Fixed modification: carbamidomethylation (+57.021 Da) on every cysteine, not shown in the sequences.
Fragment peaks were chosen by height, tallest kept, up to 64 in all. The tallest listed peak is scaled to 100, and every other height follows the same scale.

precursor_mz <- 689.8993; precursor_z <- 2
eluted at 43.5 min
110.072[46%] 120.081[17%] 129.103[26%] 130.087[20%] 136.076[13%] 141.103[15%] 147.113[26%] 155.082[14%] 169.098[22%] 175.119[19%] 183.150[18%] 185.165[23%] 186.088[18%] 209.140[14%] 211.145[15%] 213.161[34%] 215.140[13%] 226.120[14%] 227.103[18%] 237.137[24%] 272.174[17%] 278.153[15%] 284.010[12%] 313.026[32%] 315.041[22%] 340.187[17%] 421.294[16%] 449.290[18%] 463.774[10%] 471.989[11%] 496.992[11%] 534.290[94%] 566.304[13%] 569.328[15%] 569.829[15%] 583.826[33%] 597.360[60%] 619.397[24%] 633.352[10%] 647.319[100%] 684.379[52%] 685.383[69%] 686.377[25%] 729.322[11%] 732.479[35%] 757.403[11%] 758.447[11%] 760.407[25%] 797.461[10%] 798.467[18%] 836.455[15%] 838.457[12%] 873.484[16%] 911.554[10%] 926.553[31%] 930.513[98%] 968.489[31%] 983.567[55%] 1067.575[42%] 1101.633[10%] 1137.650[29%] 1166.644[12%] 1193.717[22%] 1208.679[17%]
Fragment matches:
imm. H	110.072
y1-H2O	129.103
y1-NH3	130.087
y1	147.113
internal-PG	155.082
internal-LP-CO	183.150
a2	185.165
internal-VH-CO	209.140
internal-LP	211.145
b2	213.161
internal-VH	237.137
y2	278.153
a4	421.294
b4	449.290
y11^2	534.290
y12^2	583.826
b6	619.397
y13^2	633.352
y7	647.319
b7	732.479
y8	760.407
y9	873.484
y10	930.513
y11	1067.575
b12	1101.633
y12	1166.644
Potential peptides:
#1 LVVHGLLPGGSAMK: confident, 99%
Formula: C62H107N17O16S; Theoretical neutral mass: 1377.7802 Da; Bonds covered: 9 of 13; From protein: Protein inturned (INTU, Q9ULD6); Order not shown by the fragments: P8-A12

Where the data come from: In terms of species, the sample is from Homo sapiens. Proteins were digested with trypsin. Note that fragmentation was by HCD.